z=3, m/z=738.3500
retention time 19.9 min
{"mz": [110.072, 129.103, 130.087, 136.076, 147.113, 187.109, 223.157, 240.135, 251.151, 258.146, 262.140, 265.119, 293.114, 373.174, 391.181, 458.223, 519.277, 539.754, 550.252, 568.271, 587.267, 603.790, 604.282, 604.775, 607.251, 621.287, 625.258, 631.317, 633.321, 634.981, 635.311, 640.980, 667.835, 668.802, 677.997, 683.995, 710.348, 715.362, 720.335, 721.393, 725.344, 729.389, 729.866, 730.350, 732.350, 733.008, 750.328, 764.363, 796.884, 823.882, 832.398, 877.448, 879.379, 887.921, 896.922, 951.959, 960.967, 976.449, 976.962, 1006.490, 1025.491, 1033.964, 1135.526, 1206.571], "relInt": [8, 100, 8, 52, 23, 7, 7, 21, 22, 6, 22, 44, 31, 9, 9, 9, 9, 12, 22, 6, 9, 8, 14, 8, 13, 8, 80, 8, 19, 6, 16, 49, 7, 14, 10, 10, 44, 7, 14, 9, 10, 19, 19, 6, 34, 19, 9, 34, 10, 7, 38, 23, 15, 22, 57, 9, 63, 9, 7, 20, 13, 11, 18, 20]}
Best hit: YEKEAEEKAEEIMNKEDK
Est. probability: 99%
Competing matches: none found
Modified residues: none; Molecular formula: C93H149N23O37S; Share of listed intensity explained: 73%; Cleavages seen: 17 of 17; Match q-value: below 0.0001
Annotation: 147.113 [y1+] | 262.140 [y2+] | 391.181 [y3+] | 519.277 [y4+] | 633.321 [y5+] | 764.363 [y6+] | 877.448 [y7+] | 1006.490 [y8+] | 1135.526 [y9+] | 568.271 [y9++] | 1206.571 [y10+] | 603.790 [y10++] | 667.835 [y11++] | 732.350 [y12++] | 796.884 [y13++] | 832.398 [y14++] | 896.922 [y15++] | 960.967 [y16++] | 640.980 [y16+++] | 1025.491 [y17++] | 683.995 [y17+++] | 293.114 [b2+] | 550.252 [b4+] | 621.287 [b5+] | 750.328 [b6+] | 879.379 [b7+] | 539.754 [b9++] | 604.282 [b10++] | 668.802 [b11++] | 725.344 [b12++] | 976.449 [b16++] | 1033.964 [b17++] | 129.103 [y1-H2O+] | 130.087 [y1-NH3+] | 373.174 [y3-H2O+] | 823.882 [y14-NH3++] | 887.921 [y15-H2O++] | 951.959 [y16-H2O++] | 265.119 [a2+] | 240.135 [int. EK-H2O] | 258.146 [int. EK] | 458.223 [int. EKEA] | 136.076 [imm. Y]

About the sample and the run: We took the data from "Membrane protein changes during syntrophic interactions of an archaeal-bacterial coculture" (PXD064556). The study covers Nitratidesulfovibrio vulgaris str. Hildenborough and Methanococcus maripaludis S2. Recorded for this sample: treatment: monoculture; material: whole cells; medium: CCMA medium, anaerobic, 37 °C; time: stationary phase. Digest: trypsin. Precursors were fragmented using HCD; instrument: Orbitrap Exploris 480.